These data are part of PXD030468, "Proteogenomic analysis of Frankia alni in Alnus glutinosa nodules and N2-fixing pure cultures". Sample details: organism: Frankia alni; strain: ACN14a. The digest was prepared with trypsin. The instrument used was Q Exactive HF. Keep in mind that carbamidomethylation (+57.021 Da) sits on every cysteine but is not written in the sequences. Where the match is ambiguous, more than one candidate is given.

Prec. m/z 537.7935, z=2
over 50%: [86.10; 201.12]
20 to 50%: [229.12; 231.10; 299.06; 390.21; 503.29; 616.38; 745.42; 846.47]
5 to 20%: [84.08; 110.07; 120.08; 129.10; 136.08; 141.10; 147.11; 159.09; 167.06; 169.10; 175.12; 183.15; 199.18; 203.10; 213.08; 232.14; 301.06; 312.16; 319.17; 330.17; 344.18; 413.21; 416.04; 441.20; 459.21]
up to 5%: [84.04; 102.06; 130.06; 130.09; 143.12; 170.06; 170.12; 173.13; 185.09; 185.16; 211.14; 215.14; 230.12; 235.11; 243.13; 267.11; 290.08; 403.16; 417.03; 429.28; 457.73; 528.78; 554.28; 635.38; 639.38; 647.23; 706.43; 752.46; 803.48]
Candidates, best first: {"DITEIIASGR": 0.99}
Modified residues: none
Formula: C45H79N13O17
Calculated monoisotopic mass: 1073.5717 Da
Share of listed intensity explained: 70%
Bond coverage: 8 of 9
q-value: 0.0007
Neutral mass: 1073.572 Da
Order not fixed by the main ion series: D1-I2
Matched peaks:
201.12,a2
86.10,imm. L/I
503.29,y5
846.47,y8
616.38,y6
390.21,y4
229.12,b2
231.10,internal TE
745.42,y7
312.16,b3-H2O
344.18,internal ITE
441.20,b4-H2O
330.17,b3
319.17,y3
175.12,y1
203.10,internal TE-CO
459.21,b4
213.08,internal TE-H2O
232.14,y2
215.14,internal IT
102.06,imm. E
230.12,b2 13C
528.78,parent-H2O 2+
554.28,b5-H2O
84.04,imm. E-H2O
243.13,internal EI
Further peaks fit a co-eluting peptide: CELEDPLILIHEK/3 at m/z 536.95, with y1 147.11, b2 290.08, b3 403.16, y3 413.21, y5 639.38, b5 647.23, y6 752.46